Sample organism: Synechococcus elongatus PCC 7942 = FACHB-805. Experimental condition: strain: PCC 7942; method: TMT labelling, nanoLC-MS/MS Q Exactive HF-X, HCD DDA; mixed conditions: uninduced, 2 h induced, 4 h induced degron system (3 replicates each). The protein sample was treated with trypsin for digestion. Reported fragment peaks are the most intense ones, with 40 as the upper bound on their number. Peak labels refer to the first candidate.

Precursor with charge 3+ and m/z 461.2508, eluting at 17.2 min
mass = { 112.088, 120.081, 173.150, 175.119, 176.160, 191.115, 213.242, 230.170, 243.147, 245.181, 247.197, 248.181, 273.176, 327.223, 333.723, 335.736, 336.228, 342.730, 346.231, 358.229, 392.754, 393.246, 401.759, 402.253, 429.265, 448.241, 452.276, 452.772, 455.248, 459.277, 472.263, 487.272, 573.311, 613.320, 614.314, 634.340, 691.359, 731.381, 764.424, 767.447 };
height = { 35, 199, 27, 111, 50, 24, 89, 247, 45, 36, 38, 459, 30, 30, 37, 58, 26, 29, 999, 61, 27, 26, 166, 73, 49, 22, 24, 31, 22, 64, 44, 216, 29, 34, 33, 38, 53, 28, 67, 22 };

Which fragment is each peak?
{"y1": 175.119, "y8 2+": 448.241, "b2": 358.229, "b3": 487.272, "b4": 634.340, "b5": 691.359, "y4-NH3": 472.263, "y5-NH3": 573.311, "y7-NH3": 731.381, "a3": 459.277, "p-H2O 3+": 455.248, "immonium R-NH3": 112.088, "immonium F": 120.081, "cleaved tag": 230.170}

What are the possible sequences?
[+229.1629]-GAEFGTTTGRR [99%]